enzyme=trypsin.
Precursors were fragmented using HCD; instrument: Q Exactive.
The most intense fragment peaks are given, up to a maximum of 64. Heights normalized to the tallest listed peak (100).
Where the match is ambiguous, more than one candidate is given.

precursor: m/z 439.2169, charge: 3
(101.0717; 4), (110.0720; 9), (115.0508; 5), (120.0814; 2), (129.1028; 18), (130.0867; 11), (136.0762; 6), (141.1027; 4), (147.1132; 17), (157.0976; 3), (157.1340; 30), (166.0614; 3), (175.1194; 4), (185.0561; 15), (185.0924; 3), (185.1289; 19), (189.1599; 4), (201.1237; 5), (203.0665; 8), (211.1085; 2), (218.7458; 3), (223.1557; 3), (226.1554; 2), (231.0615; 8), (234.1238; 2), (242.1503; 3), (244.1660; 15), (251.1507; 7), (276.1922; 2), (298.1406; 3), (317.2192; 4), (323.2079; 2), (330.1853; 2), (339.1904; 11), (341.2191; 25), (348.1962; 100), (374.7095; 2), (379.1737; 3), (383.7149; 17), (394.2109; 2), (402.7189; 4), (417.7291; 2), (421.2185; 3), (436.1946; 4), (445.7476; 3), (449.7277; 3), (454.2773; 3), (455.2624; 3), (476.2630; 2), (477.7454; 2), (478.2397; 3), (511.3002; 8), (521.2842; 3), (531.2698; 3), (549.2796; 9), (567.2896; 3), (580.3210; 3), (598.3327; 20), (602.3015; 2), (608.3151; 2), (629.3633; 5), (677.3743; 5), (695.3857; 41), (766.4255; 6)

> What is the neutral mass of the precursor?
Applying (m/z − 1.00728) × 3 yields 1314.629 Da.

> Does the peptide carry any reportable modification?
Modified: yes (a diglycine remnant of ubiquitin on K5 and oxidation on M6).

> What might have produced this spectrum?
DDIQK[GG]M[Oxidation]NPPK
Est. probability: 0.99

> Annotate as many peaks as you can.
101.07 [Imm-Q], 129.10 [y1-H2O], 130.09 [y1-NH3], 147.11 [y1], 203.07 [a2], 226.16 [y2-H2O], 231.06 [b2], 244.17 [y2], 323.21 [y3-H2O], 341.22 [y3], 455.26 [y4], 478.24 [y7-NH3^2], 602.30 [y5]

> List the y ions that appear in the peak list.
y1, y2, y3, y4 and y5.

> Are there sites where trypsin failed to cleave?
No, none.

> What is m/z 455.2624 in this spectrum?
m/z: 455.2624 | Ion: y4 | Description: the last 4 residues (NPPK), charge 1+